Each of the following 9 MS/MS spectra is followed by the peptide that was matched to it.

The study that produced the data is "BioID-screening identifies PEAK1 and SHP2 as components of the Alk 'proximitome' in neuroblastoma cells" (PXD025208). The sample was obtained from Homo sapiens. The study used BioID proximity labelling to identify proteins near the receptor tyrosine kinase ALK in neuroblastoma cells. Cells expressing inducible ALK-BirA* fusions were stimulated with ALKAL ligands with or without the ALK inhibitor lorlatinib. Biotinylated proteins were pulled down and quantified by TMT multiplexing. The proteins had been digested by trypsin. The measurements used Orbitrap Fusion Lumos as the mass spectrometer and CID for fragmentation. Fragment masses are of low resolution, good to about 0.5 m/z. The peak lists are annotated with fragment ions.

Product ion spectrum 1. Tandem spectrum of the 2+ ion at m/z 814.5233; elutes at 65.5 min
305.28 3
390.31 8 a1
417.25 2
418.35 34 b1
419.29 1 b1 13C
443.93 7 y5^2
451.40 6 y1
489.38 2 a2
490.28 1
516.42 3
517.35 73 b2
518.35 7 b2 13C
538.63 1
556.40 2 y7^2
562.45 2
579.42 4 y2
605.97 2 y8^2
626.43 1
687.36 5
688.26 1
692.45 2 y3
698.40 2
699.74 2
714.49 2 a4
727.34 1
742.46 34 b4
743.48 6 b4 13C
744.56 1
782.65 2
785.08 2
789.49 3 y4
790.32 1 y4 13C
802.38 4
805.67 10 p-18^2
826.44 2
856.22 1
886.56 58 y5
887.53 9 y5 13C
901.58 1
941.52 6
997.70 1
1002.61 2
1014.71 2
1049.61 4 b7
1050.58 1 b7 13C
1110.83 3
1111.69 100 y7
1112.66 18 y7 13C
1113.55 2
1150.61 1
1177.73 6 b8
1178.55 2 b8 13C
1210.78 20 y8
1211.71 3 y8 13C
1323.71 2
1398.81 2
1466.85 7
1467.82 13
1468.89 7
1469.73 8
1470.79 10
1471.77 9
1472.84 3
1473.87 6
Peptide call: (tmtpro)-IVPQPPLQK(tmtpro)
Certainty: 0.99
Other possibilities: none in contention

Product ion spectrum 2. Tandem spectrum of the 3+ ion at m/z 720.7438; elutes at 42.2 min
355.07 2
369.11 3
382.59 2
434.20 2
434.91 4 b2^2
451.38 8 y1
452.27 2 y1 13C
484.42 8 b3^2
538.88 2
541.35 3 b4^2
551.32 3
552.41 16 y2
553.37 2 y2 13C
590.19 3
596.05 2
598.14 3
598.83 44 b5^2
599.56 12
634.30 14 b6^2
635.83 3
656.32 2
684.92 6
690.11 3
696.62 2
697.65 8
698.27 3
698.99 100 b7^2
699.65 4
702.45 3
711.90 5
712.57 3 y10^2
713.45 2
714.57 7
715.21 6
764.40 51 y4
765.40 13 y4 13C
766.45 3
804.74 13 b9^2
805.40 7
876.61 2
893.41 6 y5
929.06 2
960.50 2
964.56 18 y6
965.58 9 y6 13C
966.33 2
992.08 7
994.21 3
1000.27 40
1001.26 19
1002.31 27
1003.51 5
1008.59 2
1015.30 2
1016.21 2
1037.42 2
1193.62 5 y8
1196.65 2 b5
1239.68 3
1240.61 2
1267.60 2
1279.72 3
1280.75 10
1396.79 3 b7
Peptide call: (tmtpro)-K(tmtpro)MVNDAEPDTK(tmtpro)
Certainty: 0.99
Other possibilities: none in contention

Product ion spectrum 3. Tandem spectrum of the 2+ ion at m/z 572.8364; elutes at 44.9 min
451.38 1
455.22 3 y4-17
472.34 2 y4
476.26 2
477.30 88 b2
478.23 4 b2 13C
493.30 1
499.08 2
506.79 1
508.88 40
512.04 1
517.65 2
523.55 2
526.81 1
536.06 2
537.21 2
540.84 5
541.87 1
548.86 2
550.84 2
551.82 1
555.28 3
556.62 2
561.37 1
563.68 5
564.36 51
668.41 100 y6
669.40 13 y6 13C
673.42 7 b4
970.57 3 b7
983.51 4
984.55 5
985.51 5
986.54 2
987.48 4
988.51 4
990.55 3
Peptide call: (tmtpro)-GDPVPTVR
Certainty: 0.85
Other possibilities: none in contention

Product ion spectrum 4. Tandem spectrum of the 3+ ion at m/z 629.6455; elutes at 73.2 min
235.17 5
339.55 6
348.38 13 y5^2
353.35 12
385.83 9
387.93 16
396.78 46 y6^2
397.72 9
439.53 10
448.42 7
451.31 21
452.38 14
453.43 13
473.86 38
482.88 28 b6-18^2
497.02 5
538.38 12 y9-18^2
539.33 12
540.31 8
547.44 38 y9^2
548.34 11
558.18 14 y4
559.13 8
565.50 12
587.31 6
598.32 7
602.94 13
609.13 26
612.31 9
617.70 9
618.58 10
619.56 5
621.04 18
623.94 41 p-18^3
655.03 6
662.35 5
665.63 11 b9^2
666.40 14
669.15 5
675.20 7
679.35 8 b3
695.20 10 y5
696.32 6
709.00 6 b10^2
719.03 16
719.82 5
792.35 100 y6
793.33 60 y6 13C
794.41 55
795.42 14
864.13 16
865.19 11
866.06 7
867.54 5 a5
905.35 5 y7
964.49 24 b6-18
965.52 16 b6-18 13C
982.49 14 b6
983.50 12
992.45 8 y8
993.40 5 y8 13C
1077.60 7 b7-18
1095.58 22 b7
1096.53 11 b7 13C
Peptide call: (tmtpro)-FLNDTSLPHSC(mmts)FR
Certainty: 0.99
Other possibilities: none in contention

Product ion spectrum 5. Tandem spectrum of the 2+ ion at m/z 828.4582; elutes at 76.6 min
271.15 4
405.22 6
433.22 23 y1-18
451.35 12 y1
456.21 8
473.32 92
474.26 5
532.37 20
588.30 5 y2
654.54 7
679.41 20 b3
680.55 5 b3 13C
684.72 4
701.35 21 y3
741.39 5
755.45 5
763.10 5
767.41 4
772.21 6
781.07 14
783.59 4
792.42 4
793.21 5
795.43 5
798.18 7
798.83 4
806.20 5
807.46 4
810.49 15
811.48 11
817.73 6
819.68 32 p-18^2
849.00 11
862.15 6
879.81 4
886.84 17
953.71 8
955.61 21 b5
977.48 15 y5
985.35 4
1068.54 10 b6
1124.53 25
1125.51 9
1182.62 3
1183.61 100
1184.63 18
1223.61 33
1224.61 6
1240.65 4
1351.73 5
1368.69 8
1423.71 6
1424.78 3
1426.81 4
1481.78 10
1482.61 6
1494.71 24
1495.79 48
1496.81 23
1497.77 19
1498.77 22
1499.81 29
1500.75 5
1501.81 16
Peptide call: (tmtpro)-EMNEFIHK(tmtpro)
Certainty: 0.90
Other possibilities: none in contention

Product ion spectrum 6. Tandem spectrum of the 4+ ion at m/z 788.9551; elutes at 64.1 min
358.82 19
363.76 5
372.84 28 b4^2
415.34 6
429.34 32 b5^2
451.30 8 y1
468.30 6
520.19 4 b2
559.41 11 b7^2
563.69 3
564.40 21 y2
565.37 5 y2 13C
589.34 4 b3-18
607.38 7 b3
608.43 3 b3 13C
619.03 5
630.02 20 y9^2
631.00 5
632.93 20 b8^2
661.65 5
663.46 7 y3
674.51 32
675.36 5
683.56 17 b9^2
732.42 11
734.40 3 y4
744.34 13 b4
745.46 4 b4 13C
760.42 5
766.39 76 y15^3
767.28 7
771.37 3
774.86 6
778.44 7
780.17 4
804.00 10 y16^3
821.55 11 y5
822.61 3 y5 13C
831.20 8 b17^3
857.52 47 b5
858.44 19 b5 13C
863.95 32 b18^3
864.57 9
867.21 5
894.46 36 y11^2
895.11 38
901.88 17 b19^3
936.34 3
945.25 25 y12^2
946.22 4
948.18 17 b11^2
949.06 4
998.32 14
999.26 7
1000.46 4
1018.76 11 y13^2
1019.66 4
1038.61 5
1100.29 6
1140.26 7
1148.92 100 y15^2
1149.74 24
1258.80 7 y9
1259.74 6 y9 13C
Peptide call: (tmtpro)-SQSHLPYFTPK(tmtpro)PPQDSAVIK(tmtpro)
Certainty: 0.99
Other possibilities: none in contention

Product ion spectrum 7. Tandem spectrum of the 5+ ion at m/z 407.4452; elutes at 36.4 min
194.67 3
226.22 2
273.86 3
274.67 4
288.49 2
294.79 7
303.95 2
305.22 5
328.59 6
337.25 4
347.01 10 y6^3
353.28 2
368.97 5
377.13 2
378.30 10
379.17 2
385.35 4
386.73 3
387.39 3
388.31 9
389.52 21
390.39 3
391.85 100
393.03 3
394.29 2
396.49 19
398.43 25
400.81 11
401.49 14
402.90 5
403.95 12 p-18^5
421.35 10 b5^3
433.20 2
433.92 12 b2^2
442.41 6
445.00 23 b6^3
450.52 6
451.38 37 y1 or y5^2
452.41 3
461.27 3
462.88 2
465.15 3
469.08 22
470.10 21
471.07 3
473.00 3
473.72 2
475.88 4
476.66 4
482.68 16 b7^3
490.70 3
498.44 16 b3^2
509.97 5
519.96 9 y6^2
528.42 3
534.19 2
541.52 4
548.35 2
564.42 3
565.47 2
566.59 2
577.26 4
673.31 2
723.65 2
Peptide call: (tmtpro)-EK(tmtpro)EHEALHK(tmtpro)
Certainty: 0.95
Other possibilities: none in contention

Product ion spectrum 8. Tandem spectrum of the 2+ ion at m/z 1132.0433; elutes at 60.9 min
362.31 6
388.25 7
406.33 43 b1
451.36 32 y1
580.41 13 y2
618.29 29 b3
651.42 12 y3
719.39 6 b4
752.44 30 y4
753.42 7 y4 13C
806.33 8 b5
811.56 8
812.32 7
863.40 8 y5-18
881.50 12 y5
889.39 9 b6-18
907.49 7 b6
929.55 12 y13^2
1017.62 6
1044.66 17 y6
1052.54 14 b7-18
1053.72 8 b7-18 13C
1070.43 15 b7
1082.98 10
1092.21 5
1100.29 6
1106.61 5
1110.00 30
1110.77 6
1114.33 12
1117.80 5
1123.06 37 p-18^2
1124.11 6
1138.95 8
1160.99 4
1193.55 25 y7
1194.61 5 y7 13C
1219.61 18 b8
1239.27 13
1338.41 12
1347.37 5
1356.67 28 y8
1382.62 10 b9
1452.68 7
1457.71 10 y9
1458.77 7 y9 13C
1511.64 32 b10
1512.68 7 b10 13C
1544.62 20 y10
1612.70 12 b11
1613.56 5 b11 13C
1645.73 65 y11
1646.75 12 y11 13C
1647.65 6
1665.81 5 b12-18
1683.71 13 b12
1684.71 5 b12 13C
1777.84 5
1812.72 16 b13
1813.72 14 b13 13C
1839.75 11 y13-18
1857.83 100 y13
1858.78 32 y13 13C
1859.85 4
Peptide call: (tmtpro)-TPDTSTYC(mmts)YETAEK(tmtpro)
Certainty: 0.99
Other possibilities: none in contention

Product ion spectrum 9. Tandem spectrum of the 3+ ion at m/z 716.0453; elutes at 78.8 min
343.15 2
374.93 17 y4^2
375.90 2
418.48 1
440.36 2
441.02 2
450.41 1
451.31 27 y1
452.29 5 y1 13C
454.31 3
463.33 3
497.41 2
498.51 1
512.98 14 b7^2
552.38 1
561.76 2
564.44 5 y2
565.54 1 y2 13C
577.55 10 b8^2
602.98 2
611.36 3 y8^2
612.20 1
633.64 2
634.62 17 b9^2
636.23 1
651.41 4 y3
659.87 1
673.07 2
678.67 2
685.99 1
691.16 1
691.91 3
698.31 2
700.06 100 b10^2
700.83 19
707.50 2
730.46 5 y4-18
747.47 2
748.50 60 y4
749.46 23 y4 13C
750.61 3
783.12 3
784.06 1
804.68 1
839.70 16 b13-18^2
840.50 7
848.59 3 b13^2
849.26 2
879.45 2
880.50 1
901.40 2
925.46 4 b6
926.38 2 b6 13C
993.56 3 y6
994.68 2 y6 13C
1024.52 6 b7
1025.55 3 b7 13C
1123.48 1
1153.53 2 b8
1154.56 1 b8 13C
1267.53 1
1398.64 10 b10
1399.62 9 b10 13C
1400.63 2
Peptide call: (tmtpro)-AC(mmts)LDTAVENMPSLK(tmtpro)
Certainty: 0.99
Other possibilities: none in contention